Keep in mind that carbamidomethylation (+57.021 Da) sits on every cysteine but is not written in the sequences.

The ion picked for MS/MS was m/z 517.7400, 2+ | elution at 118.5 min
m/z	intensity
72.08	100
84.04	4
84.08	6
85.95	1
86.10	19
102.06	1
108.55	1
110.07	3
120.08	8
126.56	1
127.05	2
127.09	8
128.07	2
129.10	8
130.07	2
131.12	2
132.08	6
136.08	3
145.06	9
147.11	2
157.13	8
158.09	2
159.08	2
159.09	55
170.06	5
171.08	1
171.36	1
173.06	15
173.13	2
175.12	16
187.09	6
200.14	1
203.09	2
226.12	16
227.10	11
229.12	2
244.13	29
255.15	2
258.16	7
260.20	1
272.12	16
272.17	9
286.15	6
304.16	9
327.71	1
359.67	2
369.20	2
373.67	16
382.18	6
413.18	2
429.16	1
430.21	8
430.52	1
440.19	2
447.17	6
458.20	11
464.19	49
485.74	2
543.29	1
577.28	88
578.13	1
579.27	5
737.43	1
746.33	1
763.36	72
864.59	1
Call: N[Deamidated]GVWLCER
Probability: 0.99
PTMs: deamidation on N1 | Calculated mass: 1033.4651 Da | Precursor mass error: +0.3 ppm | Share of listed intensity explained: 78% | Protein: 2-dehydro-3-deoxyphosphooctonate aldolase (kdsA, P56060) | Position in protein: 166-173 | Observed mass: 1033.465 Da
Assignments: 72.08 [imm(V)], 84.04 [imm(E-H2O)], 86.10 [imm(L/I)], 102.06 [imm(E)], 145.06 [a_2], 158.09 [y_1-NH3], 159.09 [imm(W)], 173.06 [b_2], 175.12 [y_1], 244.13 [a_3], 272.12 [b_3], 286.15 [y_2-H2O], 304.16 [y_2], 373.67 [y_5-NH3²⁺], 382.18 [y_5²⁺], 430.21 [a_4], 440.19 [b_4-H2O], 447.17 [y_3-NH3], 458.20 [b_4], 464.19 [y_3], 577.28 [y_4], 746.33 [y_5-NH3], 763.36 [y_5]

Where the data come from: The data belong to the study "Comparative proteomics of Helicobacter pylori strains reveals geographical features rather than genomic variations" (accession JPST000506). Sample conditions: organism: Helicobacter pylori. The protease here was trypsin.